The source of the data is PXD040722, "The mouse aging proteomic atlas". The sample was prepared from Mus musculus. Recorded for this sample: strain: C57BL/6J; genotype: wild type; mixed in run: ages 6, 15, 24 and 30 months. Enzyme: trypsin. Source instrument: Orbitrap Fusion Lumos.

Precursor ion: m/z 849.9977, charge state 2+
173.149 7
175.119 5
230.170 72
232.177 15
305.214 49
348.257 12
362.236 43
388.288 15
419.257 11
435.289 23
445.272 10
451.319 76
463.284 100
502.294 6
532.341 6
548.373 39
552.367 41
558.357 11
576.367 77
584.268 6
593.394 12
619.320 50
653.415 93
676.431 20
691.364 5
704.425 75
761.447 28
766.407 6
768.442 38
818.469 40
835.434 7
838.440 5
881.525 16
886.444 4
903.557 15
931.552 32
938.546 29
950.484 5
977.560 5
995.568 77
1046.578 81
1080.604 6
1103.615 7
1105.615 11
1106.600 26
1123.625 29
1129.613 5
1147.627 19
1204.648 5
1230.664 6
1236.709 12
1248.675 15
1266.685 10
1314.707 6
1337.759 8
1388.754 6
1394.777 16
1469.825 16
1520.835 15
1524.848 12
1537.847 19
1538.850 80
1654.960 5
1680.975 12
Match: [+304.2071]-GTIQGGLDTTK[+304.2071]
Match confidence: very strong, 99%
Molecular formula: C61[13C]14H129N15[15N]4O24
Calculated monoisotopic mass: 1697.9809 Da
Intensity explained: 71%
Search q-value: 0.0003
Protein: Perilipin-4 (Plin4, O88492)
Species: Mus musculus
Observed mass: 1697.981 Da
Order taken from the database: none
Fragment matches:
* 451.32 = y1
* 552.37 = y2
* 653.42 = y3
* 768.44 = y4
* 881.53 = y5
* 938.55 = y6
* 995.57 = y7
* 1123.63 = y8
* 1236.71 = y9
* 1337.76 = y10
* 362.24 = b1
* 463.28 = b2
* 576.37 = b3
* 704.43 = b4
* 761.45 = b5
* 818.47 = b6
* 931.55 = b7
* 1046.58 = b8
* 1147.63 = b9
* 1248.68 = b10
* 977.56 = y7-H2O
* 1105.62 = y8-H2O
* 1106.60 = y8-NH3
* 445.27 = b2-H2O
* 558.36 = b3-H2O
* 1129.61 = b9-H2O
* 1230.66 = b10-H2O
* 435.29 = a2
* 548.37 = a3
* 676.43 = a4
* 903.56 = a7
* 305.21 = tag ion